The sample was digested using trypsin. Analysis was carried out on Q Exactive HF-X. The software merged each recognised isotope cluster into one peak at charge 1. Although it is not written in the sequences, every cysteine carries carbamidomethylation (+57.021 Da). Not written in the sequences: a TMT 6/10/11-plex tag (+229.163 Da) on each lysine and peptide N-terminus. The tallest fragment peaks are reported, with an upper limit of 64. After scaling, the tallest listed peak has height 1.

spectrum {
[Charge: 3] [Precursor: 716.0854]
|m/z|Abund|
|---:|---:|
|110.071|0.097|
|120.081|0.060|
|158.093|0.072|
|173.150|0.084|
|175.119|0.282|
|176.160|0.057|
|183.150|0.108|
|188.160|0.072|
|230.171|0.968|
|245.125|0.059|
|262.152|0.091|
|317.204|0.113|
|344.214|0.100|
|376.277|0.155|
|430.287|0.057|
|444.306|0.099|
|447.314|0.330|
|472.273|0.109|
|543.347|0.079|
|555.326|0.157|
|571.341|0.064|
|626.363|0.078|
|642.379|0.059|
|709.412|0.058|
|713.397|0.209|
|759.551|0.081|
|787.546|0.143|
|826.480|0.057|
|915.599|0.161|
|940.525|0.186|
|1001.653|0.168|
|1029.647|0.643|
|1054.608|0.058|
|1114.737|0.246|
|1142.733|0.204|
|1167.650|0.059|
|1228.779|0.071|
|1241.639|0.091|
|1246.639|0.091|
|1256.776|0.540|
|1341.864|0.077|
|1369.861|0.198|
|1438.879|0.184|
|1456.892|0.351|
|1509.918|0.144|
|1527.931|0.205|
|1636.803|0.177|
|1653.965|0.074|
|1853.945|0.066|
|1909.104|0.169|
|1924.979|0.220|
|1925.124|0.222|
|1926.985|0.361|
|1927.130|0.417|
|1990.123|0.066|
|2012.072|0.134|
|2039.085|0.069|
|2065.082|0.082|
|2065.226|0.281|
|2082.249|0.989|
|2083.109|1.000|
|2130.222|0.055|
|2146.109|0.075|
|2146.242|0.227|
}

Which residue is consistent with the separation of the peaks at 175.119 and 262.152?
The gap amounts to 87.033; the matching residue is serine (S) at residue mass 87.032.

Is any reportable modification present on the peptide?
Yes. To report: oxidation on M13.

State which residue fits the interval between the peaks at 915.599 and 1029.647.
gap=114.048; residue=asparagine (N); residue mass=114.043

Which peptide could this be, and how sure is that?
1) SLKQNINLSAPIM[Oxidation]SR, probability 99%

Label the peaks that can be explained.
158.093 is y(1)-NH3+, 175.119 is y(1)+, 230.171 is intact tag, 245.125 is y(2)-NH3+, 262.152 is y(2)+, 317.204 is b(1)+, 430.287 is b(2)+, 555.326 is y(5)-CH4SO+, 626.363 is y(6)-CH4SO+, 713.397 is y(7)-CH4SO+, 759.551 is a(3)+, 787.546 is b(3)+, 826.480 is y(8)-CH4SO+, 915.599 is b(4)+, 940.525 is y(9)-CH4SO+, 1001.653 is a(5)+, 1029.647 is b(5)+, 1114.737 is a(6)+, 1142.733 is b(6)+, 1167.650 is y(11)-CH4SO+, 1228.779 is a(7)+, 1256.776 is b(7)+, 1341.864 is a(8)+, 1369.861 is b(8)+, 1438.879 is b(9)-H2O+, 1456.892 is b(9)+, 1509.918 is b(10)-H2O+, 1527.931 is b(10)+, 2146.242 is precursor+

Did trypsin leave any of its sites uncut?
1 skipped, after K3.

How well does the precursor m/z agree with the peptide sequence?
The m/z calculates to 716.0855, so the error is -0.1 ppm.